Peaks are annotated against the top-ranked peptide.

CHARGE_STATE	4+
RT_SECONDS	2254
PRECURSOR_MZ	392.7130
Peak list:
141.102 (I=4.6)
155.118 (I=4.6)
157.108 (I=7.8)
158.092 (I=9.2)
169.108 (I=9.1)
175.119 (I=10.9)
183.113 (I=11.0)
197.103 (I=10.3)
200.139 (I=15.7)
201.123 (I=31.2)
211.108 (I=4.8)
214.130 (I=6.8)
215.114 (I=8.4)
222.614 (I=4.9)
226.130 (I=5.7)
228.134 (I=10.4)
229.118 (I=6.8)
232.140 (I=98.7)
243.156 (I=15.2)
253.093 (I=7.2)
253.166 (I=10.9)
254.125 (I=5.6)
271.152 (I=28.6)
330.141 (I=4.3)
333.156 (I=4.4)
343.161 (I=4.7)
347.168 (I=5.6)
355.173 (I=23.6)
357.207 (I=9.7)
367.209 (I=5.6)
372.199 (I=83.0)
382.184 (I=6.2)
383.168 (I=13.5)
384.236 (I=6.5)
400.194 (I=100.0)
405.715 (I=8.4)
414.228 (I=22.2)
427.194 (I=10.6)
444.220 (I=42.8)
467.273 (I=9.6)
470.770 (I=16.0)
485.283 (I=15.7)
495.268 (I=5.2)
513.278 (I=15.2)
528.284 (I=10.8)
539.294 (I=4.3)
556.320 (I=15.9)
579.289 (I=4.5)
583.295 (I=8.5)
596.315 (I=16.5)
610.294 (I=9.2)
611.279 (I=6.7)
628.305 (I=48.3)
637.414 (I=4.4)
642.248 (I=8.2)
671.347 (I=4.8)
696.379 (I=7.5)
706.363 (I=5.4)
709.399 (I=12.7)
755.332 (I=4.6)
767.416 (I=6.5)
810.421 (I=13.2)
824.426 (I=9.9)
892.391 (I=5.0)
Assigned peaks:
y1-H2O 157.108
y1-NH3 158.092
y1 175.119
b2-NH3 197.103
int IN-CO 200.139
int LD-CO 201.123
b2 214.130
y2-NH3 215.114
y4++ 222.614
int IN 228.134
int LD 229.118
y2 232.140
a3 243.156
b3-NH3 254.125
b3 271.152
y3-NH3 330.141
int DIN 343.161
y3 347.168
y6++ 357.207
a4 372.199
b4-H2O 382.184
b4-NH3 383.168
int NLR 384.236
b4 400.194
y7-NH3++ 405.715
y7++ 414.228
y4-NH3 427.194
y4 444.220
y8++ 470.770
a5 485.283
b5-H2O 495.268
b5 513.278
y9++ 528.284
y5-NH3 583.295
b6-H2O 610.294
b6-NH3 611.279
b6 628.305
y6-NH3 696.379
y13++ 706.363
y7-NH3 810.421
Peptide: RGGELDINLRPDGR
Chance of being right: 99%
Mods: none | Calculated monoisotopic mass: 1566.8227 Da | Precursor mass error: +0.2 ppm | Share of listed intensity explained: 79% | Protein's organism: Mus musculus | Measured neutral mass: 1566.823 Da

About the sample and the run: Sample from Mus musculus. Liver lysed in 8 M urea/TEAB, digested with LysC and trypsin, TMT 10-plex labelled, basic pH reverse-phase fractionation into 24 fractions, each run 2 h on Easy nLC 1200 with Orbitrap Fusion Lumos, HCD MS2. Recorded for this sample: run type: fraction series; material: liver; genotype: Hlcs floxed; time: 24 h fasted; tmt mix: eGFP-injected control and iCre-injected Hlcs liver knockout; fraction: 14. The proteins were cleaved with trypsin. Peptides were fragmented with HCD and the spectra were recorded on Orbitrap Fusion Lumos.